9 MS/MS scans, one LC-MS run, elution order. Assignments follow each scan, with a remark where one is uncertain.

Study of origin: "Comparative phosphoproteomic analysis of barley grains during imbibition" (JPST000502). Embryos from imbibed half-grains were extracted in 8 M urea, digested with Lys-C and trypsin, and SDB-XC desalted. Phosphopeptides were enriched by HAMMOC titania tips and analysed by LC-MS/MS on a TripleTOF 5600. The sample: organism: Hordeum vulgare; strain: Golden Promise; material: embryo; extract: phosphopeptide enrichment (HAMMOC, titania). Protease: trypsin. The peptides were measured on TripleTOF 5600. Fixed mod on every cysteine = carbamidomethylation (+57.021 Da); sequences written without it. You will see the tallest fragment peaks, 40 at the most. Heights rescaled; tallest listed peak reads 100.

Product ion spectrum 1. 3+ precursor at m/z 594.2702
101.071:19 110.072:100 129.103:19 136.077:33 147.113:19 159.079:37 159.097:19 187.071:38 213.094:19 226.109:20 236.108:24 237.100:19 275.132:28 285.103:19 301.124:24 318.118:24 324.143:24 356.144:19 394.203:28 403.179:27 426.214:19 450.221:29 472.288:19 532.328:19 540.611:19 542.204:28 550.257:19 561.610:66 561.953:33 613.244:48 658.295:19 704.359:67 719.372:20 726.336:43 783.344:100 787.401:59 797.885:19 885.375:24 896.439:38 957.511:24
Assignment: DAAM[+15.9949]HALGLT[+79.9663]GDQTVGK, 0.85; DAAM[+15.9949]HALGLTGDQT[+79.9663]VGK, 0.10
Positional isomers that this scan does not fully resolve.
Modified residues: oxidation on M4 and phosphorylation on T10
Theoretical neutral mass: 1779.7863 Da
Order not shown by the fragments: D1-A2, A3-H5, G11-G16
Interpreted peaks, assuming the first:
147.11	y1 +K
704.36	y7
885.38	y8 +T[+79.9663]
187.07	b2 +DA
542.20	b5 +AM[+15.9949]H
613.24	b6 +A
726.34	b7 +L
783.34	b8 +G
896.44	b9 +L
129.10	y1-H2O
787.40	y8-H3PO4
394.20	y8-H3PO4++
957.51	y10-H3PO4
159.08	a2
561.61	p-H3PO4+++
285.10	int(M[+15.9949]H)
101.07	immonium Q
110.07	immonium H

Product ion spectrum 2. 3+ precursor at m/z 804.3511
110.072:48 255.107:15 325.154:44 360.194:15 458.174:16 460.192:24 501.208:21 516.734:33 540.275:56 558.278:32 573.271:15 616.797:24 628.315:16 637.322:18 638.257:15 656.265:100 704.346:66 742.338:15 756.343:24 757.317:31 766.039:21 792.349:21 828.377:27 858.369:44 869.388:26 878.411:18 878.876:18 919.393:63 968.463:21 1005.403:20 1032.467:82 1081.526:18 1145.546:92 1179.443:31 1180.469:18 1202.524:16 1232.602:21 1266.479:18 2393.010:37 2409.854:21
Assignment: M[+15.9949]EEERVELLSSSM[+15.9949]TTPTSS[+79.9663]GK, 0.50; M[+15.9949]EEERVELLSSSM[+15.9949]TTPTS[+79.9663]SGK, 0.40
Positional isomers that this scan does not fully resolve.
Interpreted peaks, assuming the first:
458.17	y4
656.27	y6 +PT
757.32	y7 +T
858.37	y8 +T
1005.40	y9 +M[+15.9949]
1179.44	y11 +SS
1266.48	y12 +S
919.39	b7
460.19	b7++
1032.47	b8 +L
516.73	b8++
1145.55	b9 +L
573.27	b9++
1232.60	b10 +S
616.80	b10++
360.19	y4-H3PO4
558.28	y6-H3PO4
638.26	y6-H2O
968.46	b8-CH4SO
869.39	b15-H2O++

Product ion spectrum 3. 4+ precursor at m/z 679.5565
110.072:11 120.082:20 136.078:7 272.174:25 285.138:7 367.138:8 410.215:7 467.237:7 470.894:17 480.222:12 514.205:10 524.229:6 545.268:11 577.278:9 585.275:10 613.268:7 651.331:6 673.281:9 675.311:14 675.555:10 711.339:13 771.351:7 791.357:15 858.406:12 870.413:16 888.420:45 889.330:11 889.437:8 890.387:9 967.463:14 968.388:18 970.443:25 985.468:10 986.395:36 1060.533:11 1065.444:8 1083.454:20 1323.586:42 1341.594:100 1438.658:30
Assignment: FNDHVSAQAHFSPPPPPSEFSS[+79.9663]PR, 0.70; FNDHVSAQAHFSPPPPPSEFS[+79.9663]SPR, 0.15
Positional isomers that this scan does not fully resolve.
Interpreted peaks, assuming the first:
272.17	y2 +PR
673.28	y5 +FSS[+79.9663]
889.33	y7 +SE
986.40	y8 +P
1083.45	y9 +P
514.21	b4
613.27	b5 +V
771.35	b7 +SA
970.44	b9 +QA
1341.59	b12 +HFS
1438.66	b13 +P
480.22	b13+++
577.28	b16+++ +PPP
791.36	y7-H3PO4
888.42	y8-H3PO4
968.39	y8-H2O
985.47	y9-H3PO4
1065.44	y9-H2O
1323.59	b12-H2O
585.28	a5
675.31	p-NH3++++
285.14	int(HF)
367.14	int(NDH)
110.07	immonium H
120.08	immonium F

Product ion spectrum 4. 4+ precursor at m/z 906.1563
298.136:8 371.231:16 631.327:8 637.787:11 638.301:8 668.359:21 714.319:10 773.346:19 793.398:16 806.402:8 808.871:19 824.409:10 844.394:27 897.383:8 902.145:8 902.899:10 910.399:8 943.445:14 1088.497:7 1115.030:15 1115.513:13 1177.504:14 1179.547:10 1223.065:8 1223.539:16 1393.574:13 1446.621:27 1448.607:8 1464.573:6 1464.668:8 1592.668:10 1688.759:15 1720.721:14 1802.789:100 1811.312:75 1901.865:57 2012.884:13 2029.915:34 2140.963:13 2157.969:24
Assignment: KIEPEASS[+79.9663]PSASEAQQVDAAVGDTDDNRYTSFR, 0.60; KIEPEAS[+79.9663]SPSASEAQQVDAAVGDTDDNRYTSFR, 0.20; KIEPEASSPS[+79.9663]ASEAQQVDAAVGDTDDNRYTSFR, 0.05
Positional isomers that this scan does not fully resolve.
Interpreted peaks, assuming the first:
637.79	y10++
1446.62	y12 +GD
773.35	y13++ +V
808.87	y14++ +A
844.39	y15++ +A
1802.79	y16 +D
1901.87	y17 +V
2029.92	y18 +Q
2157.97	y19 +Q
1115.03	y20++ +A
1179.55	y21++ +E
1223.07	y22++ +S
371.23	b3 +KIE
668.36	b6 +PEA
1177.50	b11
1393.57	b13 +SE
1592.67	b15 +AQ
1720.72	b16 +Q
910.40	b17++ +V
1088.50	b21++
2012.88	y18-NH3
2140.96	y19-NH3
824.41	b8-H3PO4
298.14	int(PEA)

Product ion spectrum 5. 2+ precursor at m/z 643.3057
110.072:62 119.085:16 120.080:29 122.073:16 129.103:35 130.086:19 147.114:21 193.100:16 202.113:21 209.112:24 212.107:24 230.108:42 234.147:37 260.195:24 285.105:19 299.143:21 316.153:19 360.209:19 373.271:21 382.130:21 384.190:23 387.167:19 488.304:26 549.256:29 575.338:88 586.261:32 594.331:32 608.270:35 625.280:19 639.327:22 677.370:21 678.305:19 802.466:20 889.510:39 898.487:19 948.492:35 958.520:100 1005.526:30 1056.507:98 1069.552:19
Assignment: TQS[+79.9663]SNLSDILK, 0.85; TQSS[+79.9663]NLSDILK, 0.15
Positional isomers that this scan does not fully resolve.
Modified residues: phosphorylation on S3
Theoretical neutral mass: 1284.5963 Da
Order not shown by the fragments: T1-Q2, N5-L6, D8-I9
Interpreted peaks, assuming the first:
147.11	y1 +K
260.20	y2 +L
488.30	y4 +DI
575.34	y5 +S
802.47	y7 +NL
889.51	y8 +S
1056.51	y9 +S[+79.9663]
129.10	y1-H2O
130.09	y1-NH3
958.52	y9-H3PO4
212.11	b2-H2O

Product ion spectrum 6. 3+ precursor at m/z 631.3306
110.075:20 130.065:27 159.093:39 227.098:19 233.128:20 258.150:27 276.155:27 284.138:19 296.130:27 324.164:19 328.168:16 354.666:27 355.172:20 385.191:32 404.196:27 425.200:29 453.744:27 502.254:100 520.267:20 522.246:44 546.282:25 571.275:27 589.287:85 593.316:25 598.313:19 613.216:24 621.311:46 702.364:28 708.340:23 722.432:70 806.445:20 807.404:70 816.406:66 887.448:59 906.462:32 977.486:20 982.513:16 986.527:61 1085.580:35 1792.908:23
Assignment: VPWTHWVVANISPEEK, 0.98
Modified residues: none
Theoretical neutral mass: 1890.9628 Da
Order not shown by the fragments: P2-H5, P13-E14, E15-K16
Interpreted peaks:
276.16	y2 +EK
502.25	y4 +PE
589.29	y5 +S
702.36	y6 +I
816.41	y7 +N
887.45	y8 +A
986.53	y9 +V
1085.58	y10 +V
1792.91	y15
621.31	b5
807.40	b6 +W
404.20	b6++
906.46	b7 +V
571.28	y5-H2O
593.32	a5
284.14	int(PW)
522.25	int(PWTH)
159.09	immonium W

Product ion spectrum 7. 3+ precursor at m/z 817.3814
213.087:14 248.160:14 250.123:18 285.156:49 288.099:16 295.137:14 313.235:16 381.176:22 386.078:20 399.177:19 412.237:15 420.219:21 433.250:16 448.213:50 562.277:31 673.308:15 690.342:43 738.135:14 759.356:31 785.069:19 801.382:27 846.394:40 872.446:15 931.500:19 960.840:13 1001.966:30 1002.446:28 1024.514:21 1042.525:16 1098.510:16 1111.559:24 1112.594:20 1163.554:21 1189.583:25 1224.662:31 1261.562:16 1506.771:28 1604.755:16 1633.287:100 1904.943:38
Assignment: AVNYPDVSPVFYS[+79.9663]LQQENATK, 0.95
Modified residues: phosphorylation on S13
Theoretical neutral mass: 2449.1203 Da
Order not shown by the fragments: A1-N3, P5-V7, P9-V10, Y12-S13, L14-Q15, E17-A19, T20-K21
Interpreted peaks:
248.16	y2 +TK
562.28	y5 +ENA
690.34	y6 +Q
931.50	y8 +LQ
1261.56	y10 +YS[+79.9663]
1604.76	y13 +PVF
1001.97	y17++
285.16	b3 +AVN
448.21	b4 +Y
759.36	b7 +PDV
846.39	b8 +S
1042.53	b10 +PV
1189.58	b11 +F
673.31	y6-NH3
801.38	y7-NH3
1163.55	y10-H3PO4
1506.77	y13-H3PO4
1904.94	y17-H3PO4
1024.51	b10-H2O
213.09	int(PD)

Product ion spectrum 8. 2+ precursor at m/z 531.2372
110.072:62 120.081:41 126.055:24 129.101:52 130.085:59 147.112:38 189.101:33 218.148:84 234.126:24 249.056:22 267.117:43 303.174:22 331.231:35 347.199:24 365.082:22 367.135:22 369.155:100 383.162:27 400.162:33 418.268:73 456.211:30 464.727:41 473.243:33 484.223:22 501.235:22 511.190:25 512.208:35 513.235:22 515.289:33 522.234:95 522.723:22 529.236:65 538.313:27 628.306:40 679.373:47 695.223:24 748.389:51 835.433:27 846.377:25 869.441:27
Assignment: QSS[+79.9663]FNSLAK, 0.90; QS[+79.9663]SFNSLAK, 0.10
Positional isomers that this scan does not fully resolve.
Modified residues: phosphorylation on S3
Theoretical neutral mass: 1060.4590 Da
Order not shown by the fragments: Q1-S2, F4-N5
Interpreted peaks, assuming the first:
147.11	y1 +K
218.15	y2 +A
331.23	y3 +L
418.27	y4 +S
679.37	y6 +FN
846.38	y7 +S[+79.9663]
129.10	y1-H2O
130.09	y1-NH3
515.29	y5-NH3
748.39	y7-H3PO4
835.43	y8-H3PO4
365.08	b3-H2O
522.23	p-H2O++
522.72	p-NH3++
120.08	immonium F

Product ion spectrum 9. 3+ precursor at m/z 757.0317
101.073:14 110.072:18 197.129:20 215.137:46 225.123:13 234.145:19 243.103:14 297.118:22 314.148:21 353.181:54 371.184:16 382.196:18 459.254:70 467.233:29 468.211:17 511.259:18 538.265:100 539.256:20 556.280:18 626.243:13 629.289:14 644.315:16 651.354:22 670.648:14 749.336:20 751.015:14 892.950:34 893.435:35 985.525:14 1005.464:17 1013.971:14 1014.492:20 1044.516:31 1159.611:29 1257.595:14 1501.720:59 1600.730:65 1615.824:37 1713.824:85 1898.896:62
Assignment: ELQNALSQQSSSTRLS[+79.9663]PQSK, 0.70; ELQNALSQQSSS[+79.9663]TRLSPQSK, 0.05; ELQNALSQQSSST[+79.9663]RLSPQSK, 0.05; anything else, 0.20
Positional isomers that this scan does not fully resolve.
Interpreted peaks, assuming the first:
234.15	y2 +SK
459.25	y4 +PQ
626.24	y5 +S[+79.9663]
1257.60	y11
629.29	y11++
1600.73	y14 +SQQ
1713.82	y15 +L
1898.90	y17 +NA
1013.97	y18++ +Q
556.28	b5
985.53	y9-H3PO4
1159.61	y11-H3PO4
1615.82	y15-H3PO4
1005.46	y18-NH3++
225.12	b2-H2O
353.18	b3-H2O
467.23	b4-H2O
468.21	b4-NH3
538.27	b5-H2O
539.26	b5-NH3
651.35	b6-H2O
215.14	a2
751.02	p-H2O+++
314.15	int(QNA)